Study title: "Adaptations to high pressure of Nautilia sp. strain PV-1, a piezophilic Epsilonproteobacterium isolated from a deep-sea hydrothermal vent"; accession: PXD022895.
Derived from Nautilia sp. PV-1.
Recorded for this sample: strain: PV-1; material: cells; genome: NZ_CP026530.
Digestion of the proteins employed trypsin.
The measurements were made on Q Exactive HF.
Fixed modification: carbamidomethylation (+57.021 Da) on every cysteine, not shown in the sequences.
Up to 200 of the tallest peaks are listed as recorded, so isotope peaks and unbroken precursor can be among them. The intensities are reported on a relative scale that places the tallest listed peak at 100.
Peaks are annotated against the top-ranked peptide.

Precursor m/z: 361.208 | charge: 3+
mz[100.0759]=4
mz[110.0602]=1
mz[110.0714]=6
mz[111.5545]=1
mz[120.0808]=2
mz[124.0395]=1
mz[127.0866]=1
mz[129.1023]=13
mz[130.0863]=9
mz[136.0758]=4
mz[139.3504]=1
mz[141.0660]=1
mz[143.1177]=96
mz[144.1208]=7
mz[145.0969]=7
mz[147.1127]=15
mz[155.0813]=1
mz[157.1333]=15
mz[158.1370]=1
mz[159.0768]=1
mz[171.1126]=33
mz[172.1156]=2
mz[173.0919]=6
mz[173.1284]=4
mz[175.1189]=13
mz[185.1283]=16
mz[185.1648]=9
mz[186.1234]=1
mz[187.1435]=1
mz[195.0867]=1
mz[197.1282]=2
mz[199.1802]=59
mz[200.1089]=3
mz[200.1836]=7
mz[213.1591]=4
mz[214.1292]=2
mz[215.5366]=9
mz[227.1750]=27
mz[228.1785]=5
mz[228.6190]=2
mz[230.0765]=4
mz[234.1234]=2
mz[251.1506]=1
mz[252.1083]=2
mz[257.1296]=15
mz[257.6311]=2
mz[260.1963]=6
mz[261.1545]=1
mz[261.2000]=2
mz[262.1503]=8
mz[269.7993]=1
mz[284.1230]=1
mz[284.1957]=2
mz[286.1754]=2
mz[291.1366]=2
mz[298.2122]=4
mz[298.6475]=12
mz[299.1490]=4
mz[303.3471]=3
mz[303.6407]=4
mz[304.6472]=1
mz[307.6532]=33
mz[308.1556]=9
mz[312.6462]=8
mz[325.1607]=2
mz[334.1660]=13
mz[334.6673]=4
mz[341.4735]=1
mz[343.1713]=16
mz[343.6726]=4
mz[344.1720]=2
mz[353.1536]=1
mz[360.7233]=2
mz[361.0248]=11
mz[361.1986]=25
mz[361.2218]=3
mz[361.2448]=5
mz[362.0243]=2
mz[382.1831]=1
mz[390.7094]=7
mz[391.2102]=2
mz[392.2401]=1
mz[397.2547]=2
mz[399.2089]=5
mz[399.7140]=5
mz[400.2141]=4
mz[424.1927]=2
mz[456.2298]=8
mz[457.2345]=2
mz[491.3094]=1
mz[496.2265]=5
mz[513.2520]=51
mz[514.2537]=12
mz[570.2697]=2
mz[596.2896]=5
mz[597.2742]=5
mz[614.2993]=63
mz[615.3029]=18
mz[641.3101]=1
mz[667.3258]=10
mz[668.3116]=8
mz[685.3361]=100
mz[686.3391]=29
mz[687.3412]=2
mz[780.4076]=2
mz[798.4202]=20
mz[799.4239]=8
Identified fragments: y1 (175.1189), y2 (262.1503), y3 (399.2089), y3²⁺ (200.1089), y4 (456.2298), y4²⁺ (228.6190), y5 (513.2520), y5²⁺ (257.1296), y6 (614.2993), y6²⁺ (307.6532), y7 (685.3361), y7²⁺ (343.1713), y8 (798.4202), b2 (171.1126), b3 (284.1957), y3-NH3 (382.1831), y5-NH3 (496.2265), y6-H2O (596.2896), y6-NH3 (597.2742), y6-H2O²⁺ (298.6475), y7-H2O (667.3258), y7-NH3 (668.3116), y7-H2O²⁺ (334.1660), y8-H2O (780.4076), y8-H2O²⁺ (390.7094), a2 (143.1177), TG-H2O internal (141.0660), AT-CO internal (145.0969), AT-H2O internal (155.0813), LA-CO internal (157.1333), TG internal (159.0768), AT internal (173.0919), LA internal (185.1283), VI-CO internal (185.1648), GH internal (195.0867), IL-CO internal (199.1802), VI internal (213.1591), IL internal (227.1750), GGH internal (252.1083), LAT internal (286.1754), ILA internal (298.2122), TGGH internal (353.1536), imm H (110.0714), a2 iso1 (144.1208), LA-CO internal iso1 (158.1370), b2 iso1 (172.1156), IL-CO internal iso1 (200.1836), IL internal iso1 (228.1785), y5²⁺ iso1 (257.6311), y6-H2O²⁺ iso1 (299.1490), y6²⁺ iso1 (308.1556), y7-H2O²⁺ iso1 (334.6673), y7²⁺ iso1 (343.6726), y7²⁺ iso2 (344.1720), y8-H2O²⁺ iso1 (391.2102), y4 iso1 (457.2345), y5 iso1 (514.2537), y6 iso1 (615.3029), y7 iso1 (686.3391), y7 iso2 (687.3412), y8 iso1 (799.4239)
Proposed peptide: AVILATGGHSR (confidence 0.99)
Molecular formula: C46H80N16O14
Share of listed intensity explained: 82%
Backbone bonds with an ion: 9 of 10
Protein: succinate dehydrogenase (NAMH_1126, B9LA64)
Residues: 187-197
Precursor neutral mass: 1080.602 Da
Residues whose order the peaks leave open: A1-V2